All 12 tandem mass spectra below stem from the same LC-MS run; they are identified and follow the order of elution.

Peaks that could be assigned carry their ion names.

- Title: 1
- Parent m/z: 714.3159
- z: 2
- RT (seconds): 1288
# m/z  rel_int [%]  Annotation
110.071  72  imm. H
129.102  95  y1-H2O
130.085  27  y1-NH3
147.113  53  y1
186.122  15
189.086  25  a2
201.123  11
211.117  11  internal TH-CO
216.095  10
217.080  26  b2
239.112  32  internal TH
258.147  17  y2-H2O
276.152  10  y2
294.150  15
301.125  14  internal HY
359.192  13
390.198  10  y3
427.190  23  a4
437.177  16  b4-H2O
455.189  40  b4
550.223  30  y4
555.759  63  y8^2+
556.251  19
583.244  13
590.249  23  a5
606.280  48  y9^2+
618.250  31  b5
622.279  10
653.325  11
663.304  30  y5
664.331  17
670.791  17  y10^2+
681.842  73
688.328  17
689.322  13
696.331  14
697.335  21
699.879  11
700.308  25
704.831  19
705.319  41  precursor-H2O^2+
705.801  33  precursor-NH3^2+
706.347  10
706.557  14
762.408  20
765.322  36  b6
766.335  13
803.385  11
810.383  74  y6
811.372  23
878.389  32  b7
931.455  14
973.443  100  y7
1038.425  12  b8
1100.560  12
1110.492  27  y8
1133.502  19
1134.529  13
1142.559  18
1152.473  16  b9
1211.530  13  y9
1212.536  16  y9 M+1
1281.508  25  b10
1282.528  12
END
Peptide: SETHYFLC(cam)NEK - 0.99

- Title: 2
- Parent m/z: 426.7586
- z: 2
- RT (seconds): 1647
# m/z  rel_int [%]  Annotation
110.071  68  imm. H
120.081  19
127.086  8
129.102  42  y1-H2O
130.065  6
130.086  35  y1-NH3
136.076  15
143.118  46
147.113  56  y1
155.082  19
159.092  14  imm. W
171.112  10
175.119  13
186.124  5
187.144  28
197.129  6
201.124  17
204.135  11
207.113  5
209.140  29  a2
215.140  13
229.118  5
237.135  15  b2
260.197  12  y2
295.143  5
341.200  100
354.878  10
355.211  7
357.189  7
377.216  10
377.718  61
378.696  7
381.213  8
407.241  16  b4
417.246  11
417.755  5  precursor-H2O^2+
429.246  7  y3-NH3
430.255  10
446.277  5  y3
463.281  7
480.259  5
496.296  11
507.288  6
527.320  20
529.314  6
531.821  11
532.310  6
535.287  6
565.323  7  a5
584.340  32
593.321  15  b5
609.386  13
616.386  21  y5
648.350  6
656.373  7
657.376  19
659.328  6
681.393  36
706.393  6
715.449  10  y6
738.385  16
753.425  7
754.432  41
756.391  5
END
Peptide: HVAVWLK - 0.99

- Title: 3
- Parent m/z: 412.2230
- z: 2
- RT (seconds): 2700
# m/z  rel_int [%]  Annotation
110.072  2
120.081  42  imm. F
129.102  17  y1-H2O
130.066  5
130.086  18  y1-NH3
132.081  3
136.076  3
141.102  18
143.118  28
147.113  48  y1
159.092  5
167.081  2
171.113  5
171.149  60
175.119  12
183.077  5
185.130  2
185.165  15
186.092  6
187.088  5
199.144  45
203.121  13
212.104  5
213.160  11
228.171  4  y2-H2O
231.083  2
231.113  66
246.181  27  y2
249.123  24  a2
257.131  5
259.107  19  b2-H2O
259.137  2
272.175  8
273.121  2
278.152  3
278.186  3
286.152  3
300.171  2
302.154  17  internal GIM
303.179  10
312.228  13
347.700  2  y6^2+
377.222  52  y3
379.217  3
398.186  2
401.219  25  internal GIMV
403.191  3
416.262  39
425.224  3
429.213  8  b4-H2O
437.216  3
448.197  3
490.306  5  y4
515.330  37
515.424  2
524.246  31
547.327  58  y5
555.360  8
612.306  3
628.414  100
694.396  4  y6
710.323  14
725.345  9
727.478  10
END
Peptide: EFGIMVK - 0.99

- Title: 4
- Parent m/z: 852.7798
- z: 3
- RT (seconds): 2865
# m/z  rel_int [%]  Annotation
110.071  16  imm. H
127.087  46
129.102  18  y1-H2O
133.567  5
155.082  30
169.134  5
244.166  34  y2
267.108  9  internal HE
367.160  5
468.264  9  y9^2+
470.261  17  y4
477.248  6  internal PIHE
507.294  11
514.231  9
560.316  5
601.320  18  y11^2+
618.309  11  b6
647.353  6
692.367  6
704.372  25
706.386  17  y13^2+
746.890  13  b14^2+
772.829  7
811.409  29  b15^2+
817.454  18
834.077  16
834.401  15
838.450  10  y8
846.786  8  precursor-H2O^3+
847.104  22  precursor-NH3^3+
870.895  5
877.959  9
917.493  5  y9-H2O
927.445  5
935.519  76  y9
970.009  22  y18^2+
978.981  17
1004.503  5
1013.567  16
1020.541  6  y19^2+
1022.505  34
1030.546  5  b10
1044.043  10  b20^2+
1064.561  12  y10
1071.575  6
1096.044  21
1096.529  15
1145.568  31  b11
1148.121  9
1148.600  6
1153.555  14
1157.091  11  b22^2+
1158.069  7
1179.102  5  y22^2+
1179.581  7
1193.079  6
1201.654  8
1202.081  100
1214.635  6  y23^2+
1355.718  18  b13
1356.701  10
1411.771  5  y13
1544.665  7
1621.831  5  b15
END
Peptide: KADTTTPTTIDPIHEPPSLAPEPK - 0.99

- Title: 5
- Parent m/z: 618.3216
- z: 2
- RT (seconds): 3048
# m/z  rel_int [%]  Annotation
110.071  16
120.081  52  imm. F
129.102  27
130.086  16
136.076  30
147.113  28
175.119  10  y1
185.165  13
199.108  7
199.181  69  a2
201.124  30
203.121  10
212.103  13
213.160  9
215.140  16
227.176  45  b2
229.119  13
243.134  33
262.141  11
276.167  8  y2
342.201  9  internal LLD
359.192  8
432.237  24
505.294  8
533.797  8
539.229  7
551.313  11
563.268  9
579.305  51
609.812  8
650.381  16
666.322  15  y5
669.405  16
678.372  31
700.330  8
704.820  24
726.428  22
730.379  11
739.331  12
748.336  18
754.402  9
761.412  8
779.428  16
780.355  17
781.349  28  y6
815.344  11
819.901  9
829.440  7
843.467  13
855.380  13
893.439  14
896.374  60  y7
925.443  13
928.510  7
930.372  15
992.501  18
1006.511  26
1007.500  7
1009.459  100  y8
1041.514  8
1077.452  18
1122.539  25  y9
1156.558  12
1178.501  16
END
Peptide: ILLDDNFETR - 0.90
Further peaks fit a co-eluting peptide: RGFAFVTFDDHDSVDK [z=3] - 147.113 y1, 262.141 y2, 432.237 b4, 563.268 y5, 579.305 b5, 678.372 b6, 700.330 y6, 1041.514 b9, 1077.452 y9, 1178.501 y10

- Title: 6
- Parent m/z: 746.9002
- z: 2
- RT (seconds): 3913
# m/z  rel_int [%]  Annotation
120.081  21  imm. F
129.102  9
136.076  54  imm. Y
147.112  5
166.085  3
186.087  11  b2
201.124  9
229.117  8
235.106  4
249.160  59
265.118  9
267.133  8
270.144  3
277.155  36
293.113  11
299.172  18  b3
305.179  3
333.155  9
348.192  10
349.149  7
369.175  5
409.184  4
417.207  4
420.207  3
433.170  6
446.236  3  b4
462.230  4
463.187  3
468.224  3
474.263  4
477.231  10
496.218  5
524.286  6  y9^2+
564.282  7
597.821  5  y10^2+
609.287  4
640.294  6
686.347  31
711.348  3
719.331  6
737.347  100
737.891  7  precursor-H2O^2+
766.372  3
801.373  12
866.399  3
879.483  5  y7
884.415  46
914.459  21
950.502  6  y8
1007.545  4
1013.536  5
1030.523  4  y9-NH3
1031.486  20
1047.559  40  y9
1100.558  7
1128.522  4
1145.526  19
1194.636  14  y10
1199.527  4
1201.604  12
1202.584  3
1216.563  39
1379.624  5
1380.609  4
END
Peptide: QGIFPASYVQINR - 0.90
Further peaks fit a co-eluting peptide: IYANFFPYGDASK [z=2] - 147.112 y1, 277.155 b2, 348.192 b3, 420.207 y4, 477.231 y5, 640.294 y6, 737.347 y7, 884.415 y8, 1031.486 y9, 1145.526 y10, 1216.563 y11, 1379.624 y12

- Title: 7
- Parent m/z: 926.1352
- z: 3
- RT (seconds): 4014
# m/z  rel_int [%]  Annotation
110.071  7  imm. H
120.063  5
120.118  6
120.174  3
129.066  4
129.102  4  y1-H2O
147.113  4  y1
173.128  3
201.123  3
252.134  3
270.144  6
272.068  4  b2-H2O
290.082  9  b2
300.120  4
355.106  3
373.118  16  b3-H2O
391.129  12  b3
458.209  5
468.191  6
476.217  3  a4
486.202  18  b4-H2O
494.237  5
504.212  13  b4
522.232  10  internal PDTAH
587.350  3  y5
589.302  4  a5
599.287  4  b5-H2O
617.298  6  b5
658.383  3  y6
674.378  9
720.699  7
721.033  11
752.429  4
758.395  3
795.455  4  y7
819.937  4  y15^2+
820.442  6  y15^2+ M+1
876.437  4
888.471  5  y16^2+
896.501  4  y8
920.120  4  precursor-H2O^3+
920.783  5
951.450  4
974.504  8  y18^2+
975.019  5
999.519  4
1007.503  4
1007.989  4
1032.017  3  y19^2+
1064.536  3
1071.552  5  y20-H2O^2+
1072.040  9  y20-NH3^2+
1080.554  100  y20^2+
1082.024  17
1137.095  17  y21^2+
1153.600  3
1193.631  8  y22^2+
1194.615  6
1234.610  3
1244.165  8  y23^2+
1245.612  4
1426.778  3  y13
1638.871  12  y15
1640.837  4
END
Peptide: EC(cam)TLLPDTAHPDAAFQLTHAAQQLK - 0.99

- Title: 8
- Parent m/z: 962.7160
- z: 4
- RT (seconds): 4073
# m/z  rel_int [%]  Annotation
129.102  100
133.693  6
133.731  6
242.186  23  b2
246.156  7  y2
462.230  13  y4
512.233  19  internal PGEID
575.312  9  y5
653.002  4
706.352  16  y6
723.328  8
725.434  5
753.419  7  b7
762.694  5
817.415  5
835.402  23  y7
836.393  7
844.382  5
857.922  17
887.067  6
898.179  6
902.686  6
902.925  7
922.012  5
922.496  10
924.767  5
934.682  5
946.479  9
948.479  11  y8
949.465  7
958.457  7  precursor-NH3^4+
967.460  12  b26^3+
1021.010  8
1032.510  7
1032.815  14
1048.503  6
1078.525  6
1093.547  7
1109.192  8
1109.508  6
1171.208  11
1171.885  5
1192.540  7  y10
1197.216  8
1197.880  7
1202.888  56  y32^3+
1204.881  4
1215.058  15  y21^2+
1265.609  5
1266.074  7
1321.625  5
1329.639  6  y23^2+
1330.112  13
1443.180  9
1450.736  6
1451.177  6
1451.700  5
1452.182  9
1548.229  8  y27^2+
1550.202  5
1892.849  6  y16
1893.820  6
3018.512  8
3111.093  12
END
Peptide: LKPGEIDPNPETKPARPDPIDMDEDELEMLSEAR - 0.90

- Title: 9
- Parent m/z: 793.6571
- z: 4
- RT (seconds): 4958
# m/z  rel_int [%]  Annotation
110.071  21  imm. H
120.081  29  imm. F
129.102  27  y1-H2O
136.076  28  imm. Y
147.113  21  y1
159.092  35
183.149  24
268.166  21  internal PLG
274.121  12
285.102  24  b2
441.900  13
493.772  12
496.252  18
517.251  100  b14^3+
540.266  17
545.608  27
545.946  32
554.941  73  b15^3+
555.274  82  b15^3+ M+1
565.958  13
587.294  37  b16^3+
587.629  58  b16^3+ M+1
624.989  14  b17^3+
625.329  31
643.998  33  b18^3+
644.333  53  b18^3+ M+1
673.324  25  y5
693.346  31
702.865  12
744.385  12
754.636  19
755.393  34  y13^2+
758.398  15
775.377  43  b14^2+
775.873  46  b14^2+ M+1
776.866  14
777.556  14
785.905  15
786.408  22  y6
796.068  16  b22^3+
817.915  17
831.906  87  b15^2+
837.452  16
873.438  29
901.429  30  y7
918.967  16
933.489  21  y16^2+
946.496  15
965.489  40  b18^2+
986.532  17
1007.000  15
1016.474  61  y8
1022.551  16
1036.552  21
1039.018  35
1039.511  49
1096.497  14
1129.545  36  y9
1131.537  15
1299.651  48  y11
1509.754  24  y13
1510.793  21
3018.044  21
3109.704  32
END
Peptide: M(ox)HAAYIRPGGVHQDLPLGLLDDIYEFSK - 0.90

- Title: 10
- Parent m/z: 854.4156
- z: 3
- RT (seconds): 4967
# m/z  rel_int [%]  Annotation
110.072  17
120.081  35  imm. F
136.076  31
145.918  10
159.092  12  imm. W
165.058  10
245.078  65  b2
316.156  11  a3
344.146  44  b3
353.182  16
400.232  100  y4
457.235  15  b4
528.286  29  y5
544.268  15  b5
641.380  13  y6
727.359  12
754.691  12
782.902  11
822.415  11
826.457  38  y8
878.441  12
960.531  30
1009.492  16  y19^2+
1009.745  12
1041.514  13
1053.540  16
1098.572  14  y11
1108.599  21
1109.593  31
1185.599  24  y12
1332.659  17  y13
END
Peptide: DEVLSPSWDSLFSGSQGQLQPGAR - 0.90

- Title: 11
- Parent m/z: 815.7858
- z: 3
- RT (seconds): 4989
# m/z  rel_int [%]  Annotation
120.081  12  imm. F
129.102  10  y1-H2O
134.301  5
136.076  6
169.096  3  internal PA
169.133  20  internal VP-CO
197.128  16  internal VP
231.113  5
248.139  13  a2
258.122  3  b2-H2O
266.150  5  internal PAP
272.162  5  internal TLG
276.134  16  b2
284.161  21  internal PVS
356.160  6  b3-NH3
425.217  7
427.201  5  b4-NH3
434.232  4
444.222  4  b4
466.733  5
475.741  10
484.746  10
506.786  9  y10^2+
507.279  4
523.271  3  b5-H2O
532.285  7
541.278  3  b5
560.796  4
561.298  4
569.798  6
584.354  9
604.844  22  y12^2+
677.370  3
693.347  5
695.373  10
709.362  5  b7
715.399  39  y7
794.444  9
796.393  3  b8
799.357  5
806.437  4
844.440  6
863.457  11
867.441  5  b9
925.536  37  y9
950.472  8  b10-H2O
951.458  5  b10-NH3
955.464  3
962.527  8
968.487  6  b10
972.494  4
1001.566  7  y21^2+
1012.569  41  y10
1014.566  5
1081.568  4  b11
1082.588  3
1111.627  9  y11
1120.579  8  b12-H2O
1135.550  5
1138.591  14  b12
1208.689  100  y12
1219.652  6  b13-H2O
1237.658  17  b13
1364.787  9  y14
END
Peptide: QFPAPPASATLGVPVSPLPATEGLK - 0.99
Further peaks fit a co-eluting peptide: LKPNPSLLFSDVYQEMPAQLR [z=3] - 584.354 y5, 844.440 y7, 972.494 y8, 1135.550 y9

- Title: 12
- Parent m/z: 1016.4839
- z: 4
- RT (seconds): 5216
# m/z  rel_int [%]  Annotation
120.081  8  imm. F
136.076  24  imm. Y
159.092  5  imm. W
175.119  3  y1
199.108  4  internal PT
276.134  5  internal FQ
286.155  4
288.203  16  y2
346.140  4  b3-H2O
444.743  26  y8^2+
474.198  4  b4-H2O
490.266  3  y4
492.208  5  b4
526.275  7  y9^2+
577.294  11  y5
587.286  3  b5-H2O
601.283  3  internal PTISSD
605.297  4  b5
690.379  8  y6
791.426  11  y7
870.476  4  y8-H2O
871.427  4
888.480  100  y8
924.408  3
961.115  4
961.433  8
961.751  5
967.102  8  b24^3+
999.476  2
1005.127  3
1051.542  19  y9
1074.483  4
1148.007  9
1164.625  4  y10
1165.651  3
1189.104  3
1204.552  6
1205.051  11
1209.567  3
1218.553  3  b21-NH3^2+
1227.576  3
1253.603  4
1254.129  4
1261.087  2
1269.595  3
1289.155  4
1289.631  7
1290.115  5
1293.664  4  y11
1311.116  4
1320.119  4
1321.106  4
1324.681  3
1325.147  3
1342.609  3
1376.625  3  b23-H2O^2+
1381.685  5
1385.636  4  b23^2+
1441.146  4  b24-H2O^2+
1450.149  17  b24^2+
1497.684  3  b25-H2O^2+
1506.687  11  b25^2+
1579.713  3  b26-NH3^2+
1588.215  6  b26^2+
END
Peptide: ESFQIFLDELHEHGQLHSMSSWMELYPTISSDIR - 0.90

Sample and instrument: The biological source of the sample is Mus musculus. The sample: material: primary myoblasts; genotype: floxed control (Tnf flox); time: 2 days differentiation; extract: nuclear protein fraction. The enzyme used for digestion was trypsin. Instrument = Orbitrap Exploris 480; fragmentation = HCD.